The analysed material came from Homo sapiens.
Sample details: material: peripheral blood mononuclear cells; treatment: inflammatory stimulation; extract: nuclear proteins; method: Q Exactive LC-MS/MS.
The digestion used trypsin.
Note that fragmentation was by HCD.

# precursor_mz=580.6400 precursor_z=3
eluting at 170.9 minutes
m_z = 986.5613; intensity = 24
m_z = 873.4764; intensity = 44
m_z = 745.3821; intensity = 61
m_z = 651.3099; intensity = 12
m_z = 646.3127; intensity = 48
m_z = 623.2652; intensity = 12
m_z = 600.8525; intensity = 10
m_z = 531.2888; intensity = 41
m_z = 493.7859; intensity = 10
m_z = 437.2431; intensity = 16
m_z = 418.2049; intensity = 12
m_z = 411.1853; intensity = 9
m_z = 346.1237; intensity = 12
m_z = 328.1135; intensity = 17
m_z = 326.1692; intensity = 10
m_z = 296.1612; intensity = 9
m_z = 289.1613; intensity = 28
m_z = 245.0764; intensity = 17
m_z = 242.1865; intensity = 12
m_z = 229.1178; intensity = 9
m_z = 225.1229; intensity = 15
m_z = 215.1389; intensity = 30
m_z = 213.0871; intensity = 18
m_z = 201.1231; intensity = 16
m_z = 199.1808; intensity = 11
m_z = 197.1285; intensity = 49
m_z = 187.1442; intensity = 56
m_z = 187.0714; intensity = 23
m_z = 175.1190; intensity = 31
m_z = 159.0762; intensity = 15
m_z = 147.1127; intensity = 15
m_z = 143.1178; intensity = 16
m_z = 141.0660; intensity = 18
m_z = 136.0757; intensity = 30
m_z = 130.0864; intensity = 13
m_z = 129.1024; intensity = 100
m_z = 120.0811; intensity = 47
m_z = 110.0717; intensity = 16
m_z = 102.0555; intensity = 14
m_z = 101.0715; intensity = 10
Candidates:
1. [-17.0265]-QLADETLLKVDLENR [high]
PTMs: cyclisation to pyroglutamate on the N-terminus
Elemental formula: C75H126N20O27
Calculated monoisotopic mass: 1738.9101 Da
Matched intensity: 68%
Bonds covered: 12 of 14
Source protein: Lamin-B1 (LMNB1, P20700)
Precursor neutral mass: 1738.898 Da
Stretches of unproven order: Q1-L2, T6-L7
Interpreted peaks: 175.1190 y1 +R | 289.1613 y2 +N | 418.2049 y3 +E | 531.2888 y4 +L | 646.3127 y5 +D | 745.3821 y6 +V | 873.4764 y7 +K | 437.2431 y7++ | 986.5613 y8 +L | 493.7859 y8++ | 600.8525 y10++ +TL | 225.1229 b2 +[-17.0265]-QL | 296.1612 b3 +A | 411.1853 b4 +D | 623.2652 b6-H2O | 197.1285 a2 | 159.0762 int. AD-CO | 187.0714 int. AD | 187.1442 int. TL-CO | 201.1231 int. DL-CO | 215.1389 int. TL | 229.1178 int. DL | 242.1865 int. LK | 245.0764 int. DE | 328.1135 int. DET-H2O | 346.1237 int. DET | 101.0715 imm(Q) | 102.0555 imm(E)